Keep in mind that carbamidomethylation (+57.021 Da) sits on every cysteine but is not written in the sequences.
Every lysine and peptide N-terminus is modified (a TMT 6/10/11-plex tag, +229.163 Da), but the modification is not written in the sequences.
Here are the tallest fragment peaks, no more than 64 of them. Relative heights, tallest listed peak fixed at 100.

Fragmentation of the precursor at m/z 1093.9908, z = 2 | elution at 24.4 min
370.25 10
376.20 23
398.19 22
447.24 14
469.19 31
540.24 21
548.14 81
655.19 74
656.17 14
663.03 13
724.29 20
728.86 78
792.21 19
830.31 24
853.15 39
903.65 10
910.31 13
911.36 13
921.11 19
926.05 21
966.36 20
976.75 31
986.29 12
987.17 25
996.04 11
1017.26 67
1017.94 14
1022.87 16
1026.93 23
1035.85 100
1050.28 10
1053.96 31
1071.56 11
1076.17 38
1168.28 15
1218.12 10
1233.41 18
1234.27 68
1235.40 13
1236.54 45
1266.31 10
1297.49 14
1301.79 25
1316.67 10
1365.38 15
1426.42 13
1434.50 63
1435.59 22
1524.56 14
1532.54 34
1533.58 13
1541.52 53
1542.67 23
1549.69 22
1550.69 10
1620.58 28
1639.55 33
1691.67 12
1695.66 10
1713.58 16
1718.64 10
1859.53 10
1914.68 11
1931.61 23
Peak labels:
mz,ion
370.25,a2
376.20,y1
398.19,b2
447.24,y2
469.19,b3
540.24,b4
548.14,y3
655.19,b5
656.17,b5 13C
724.29,b6-H3PO4
792.21,y5
910.31,b8-H3PO4
1236.54,y9
1266.31,b10
1297.49,b11-H3PO4
1426.42,b12-H3PO4
1434.50,y11-H3PO4
1435.59,y11-H3PO4 13C
1524.56,b12
1532.54,y11
1533.58,y11 13C
1541.52,b13-H3PO4
1542.67,b13-H3PO4 13C
1549.69,y12-H3PO4
1550.69,y12-H3PO4 13C
1620.58,y13-H3PO4
1639.55,b13
1691.67,y14-H3PO4
1713.58,b15-H3PO4
1718.64,y13
Likeliest peptide: PAAADS[+79.9663]EGEEEEDTAK
ID confidence: confident, 99%
Also possible: -
Calculated mass: 2185.9670 Da
Cleavages seen: 11 of 15
Protein: ATP-binding cassette sub-family F member 1 (Abcf1, Q5RL55)
Residues: 189-204
Protein's organism: Mus musculus
Measured neutral mass: 2185.967 Da
Stretches of unproven order: P1-A2, S6-E7, G8-E10

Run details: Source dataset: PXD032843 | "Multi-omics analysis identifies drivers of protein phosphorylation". Sample from Mus musculus. The sample: strain: Collaborative Cross strains (mixed in multiplex); material: liver; treatment: fasted 6 hours; extract: Fe-NTA phosphopeptide enrichment; multiplexed samples: male and female mice of 58 Collaborative Cross strains plus pooled reference. Peptides were generated by digestion with trypsin. Fragment ions were generated by CID. MS2 resolution: low (0.5 m/z tolerance).